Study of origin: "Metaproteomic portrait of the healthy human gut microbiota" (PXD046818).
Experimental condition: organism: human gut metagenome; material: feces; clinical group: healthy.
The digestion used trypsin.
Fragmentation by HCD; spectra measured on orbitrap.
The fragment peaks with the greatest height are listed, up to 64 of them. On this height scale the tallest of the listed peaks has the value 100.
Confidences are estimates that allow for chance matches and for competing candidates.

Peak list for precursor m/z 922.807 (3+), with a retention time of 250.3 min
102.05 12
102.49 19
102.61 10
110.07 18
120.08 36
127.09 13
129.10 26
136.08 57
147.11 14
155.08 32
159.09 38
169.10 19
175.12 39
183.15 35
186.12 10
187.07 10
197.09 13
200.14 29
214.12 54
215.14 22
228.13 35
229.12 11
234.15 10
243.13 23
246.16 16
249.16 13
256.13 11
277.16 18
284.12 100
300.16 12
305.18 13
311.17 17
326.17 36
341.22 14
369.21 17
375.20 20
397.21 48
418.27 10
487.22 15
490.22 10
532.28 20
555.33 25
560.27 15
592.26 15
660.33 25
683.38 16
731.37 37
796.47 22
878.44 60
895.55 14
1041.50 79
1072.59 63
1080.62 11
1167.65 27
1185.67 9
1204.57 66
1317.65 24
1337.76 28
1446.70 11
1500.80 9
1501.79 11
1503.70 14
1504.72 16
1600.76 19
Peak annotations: 147.11 = y1 +K, 234.15 = y2 +S, 305.18 = y3 +A, 418.27 = y4 +L, 555.33 = y5 +H, 683.38 = y6 +Q, 796.47 = y7 +L, 1080.62 = y10 +NAV, 1167.65 = y11 +S, 1337.76 = y13 +GL, 214.12 = b2 +VN, 311.17 = b3 +P, 129.10 = y1-H2O, 197.09 = b2-NH3, 186.12 = a2, 326.17 = PID internal, 341.22 = VLQ internal, 102.05 = imm(E), 110.07 = imm(H), 120.08 = imm(F)
Hits:
* VNPIDFENSEGNLGLSNAVLQHLASK: 99%
Mods: none; Calculated mass: 2765.3984 Da; Explained intensity: 26%; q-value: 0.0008; Measured neutral mass: 2765.399 Da
Likely also present: LEPGELYYFAGIDEAR/2 at m/z 921.95, with 175.12 = y1, 243.13 = b2, 246.16 = y2, 375.20 = y3, 397.21 = b4, 490.22 = y4, 660.33 = y6, 731.37 = y7, 878.44 = y8, 1041.50 = y9, 1204.57 = y10, 1317.65 = y11, 1446.70 = y12, 1600.76 = y14